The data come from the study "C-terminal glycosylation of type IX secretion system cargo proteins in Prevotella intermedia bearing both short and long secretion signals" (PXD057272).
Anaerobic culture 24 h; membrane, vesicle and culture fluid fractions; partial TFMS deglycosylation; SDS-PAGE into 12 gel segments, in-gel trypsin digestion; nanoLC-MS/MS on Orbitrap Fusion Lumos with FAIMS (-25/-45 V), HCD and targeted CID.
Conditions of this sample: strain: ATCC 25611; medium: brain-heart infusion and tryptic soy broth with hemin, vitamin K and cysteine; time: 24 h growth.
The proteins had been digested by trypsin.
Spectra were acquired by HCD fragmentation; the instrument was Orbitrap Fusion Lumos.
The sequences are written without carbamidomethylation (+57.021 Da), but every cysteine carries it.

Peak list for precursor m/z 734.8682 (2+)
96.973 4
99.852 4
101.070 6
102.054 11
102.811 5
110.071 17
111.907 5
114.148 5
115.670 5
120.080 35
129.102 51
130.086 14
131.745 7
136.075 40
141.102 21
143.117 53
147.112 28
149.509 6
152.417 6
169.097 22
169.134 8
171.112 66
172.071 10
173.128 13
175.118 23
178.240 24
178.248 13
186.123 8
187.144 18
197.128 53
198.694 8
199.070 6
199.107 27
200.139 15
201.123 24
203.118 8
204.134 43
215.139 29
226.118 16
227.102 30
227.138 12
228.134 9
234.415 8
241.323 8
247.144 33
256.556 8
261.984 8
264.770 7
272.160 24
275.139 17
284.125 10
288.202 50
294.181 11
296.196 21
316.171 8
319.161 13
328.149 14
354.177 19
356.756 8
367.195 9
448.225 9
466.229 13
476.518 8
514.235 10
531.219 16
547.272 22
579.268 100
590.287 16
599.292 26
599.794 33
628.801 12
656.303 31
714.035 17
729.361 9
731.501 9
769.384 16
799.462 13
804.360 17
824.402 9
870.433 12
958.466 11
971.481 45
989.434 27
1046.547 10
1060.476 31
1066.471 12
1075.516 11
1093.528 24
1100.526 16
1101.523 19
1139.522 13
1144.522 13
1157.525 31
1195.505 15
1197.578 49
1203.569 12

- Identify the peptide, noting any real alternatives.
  {"AVTPETTIW(+3.99)FDGK": 0.90}

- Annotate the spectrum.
  y_1 at 147.112, y_2 at 204.134, y_3 at 319.161, y_4 at 466.229, y_5 at 656.303, y_6 at 769.384, y_7 at 870.433, y_8 at 971.481, y_9 at 1100.526, y_10 at 1197.578, b_2 at 171.112, b_3 at 272.160, y_1-18 at 129.102, y_1-17 at 130.086, y_2-18 at 186.123, y_10-18^2 at 590.287, a_2 at 143.117, internal TPE at 328.149, imm. E at 102.054, imm. F at 120.080, y_9 isotope at 1101.523